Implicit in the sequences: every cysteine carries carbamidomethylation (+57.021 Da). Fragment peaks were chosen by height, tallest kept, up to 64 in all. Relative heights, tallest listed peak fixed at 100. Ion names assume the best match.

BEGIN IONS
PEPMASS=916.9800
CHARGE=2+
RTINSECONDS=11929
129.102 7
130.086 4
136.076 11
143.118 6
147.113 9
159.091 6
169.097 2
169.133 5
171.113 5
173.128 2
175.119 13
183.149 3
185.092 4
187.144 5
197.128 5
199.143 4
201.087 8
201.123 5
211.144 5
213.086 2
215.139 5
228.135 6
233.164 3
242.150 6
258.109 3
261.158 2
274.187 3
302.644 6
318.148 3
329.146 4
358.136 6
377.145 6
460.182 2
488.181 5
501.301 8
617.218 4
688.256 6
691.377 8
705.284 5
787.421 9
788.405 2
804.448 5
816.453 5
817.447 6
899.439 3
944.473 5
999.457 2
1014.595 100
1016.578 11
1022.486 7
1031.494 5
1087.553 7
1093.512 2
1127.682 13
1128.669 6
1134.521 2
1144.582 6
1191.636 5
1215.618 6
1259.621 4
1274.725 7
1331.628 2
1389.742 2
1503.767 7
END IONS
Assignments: 173.128 is internal LS-CO | 175.119 is y1 | 183.149 is internal IP-CO | 201.087 is b2 | 201.123 is internal LS | 211.144 is internal IP | 233.164 is internal FI-CO | 258.109 is internal EQ | 261.158 is internal FI | 329.146 is b3 | 358.136 is internal QND | 377.145 is internal NDF | 688.256 is b6-NH3 | 691.377 is y7 | 705.284 is b6 | 787.421 is y8-NH3 | 804.448 is y8 | 1014.595 is y10 | 1127.682 is y11
First choice: AEQNDFIPLLSTVTGAR as its M+1 isotope
Estimated confidence: 0.90
Modifications: none
Monoisotopic mass: 1830.9476 Da
Share of listed intensity explained: 48%
Source protein: Epithelial sodium channel subunit alpha (SCNN1A, P37088)
Residues: 334-350
Organism: Homo sapiens

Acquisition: Sample source (organism): Homo sapiens. Sample conditions: strain: OVISE; material: cultured cells; genotype: ARID1A mutant with tet-inducible wild-type ARID1A; treatment: doxycycline (ARID1A induction); dose: 1 µg/ml; time: 96 h; medium: RPMI 1640 with 10% fetal calf serum. The peptides come from proteins digested with trypsin. Fragmentation was carried out by HCD.